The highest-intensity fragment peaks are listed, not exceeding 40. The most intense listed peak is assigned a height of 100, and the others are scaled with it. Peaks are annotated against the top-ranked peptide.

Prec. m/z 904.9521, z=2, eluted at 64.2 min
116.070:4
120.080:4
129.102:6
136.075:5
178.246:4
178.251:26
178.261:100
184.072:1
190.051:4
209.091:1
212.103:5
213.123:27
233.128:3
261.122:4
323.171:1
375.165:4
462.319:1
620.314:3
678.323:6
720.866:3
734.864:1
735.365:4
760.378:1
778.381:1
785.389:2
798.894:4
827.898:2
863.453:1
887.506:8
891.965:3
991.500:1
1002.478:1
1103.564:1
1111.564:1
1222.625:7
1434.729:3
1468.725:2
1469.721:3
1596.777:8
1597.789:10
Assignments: 116.070 is y1, 120.080 is immonium F, 136.075 is immonium Y, 213.123 is y2, 233.128 is a2, 261.122 is b2, 323.171 is y3-H2O, 375.165 is b3, 620.314 is internal-PSHGIQ, 678.323 is b13++, 734.864 is b14++, 735.365 is y7, 798.894 is b15++, 1103.564 is y11, 1434.729 is y14, 1468.725 is b14, 1469.721 is b14 iso1, 1596.777 is b15, 1597.789 is b15 iso1
Call: YPNPSFLGTPSHGIQPP (almost certain, 99%)
Mods: none
Elemental formula: C84H121N21O24
Monoisotopic mass: 1807.8893 Da
Precursor error: +0.2 ppm
Bonds covered: 8 of 16
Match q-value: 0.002
Protein match: Nuclear pore complex protein Nup155 (NUP155, O75694)
Organism: Homo sapiens
Order not fixed by the main ion series: Y1-P2, P4-F6, L7-P10, S11-G13

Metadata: The sample material stems from Homo sapiens. Note that the peptides were measured with no protease digestion. The measurements used Orbitrap Fusion Lumos as the mass spectrometer and HCD for fragmentation.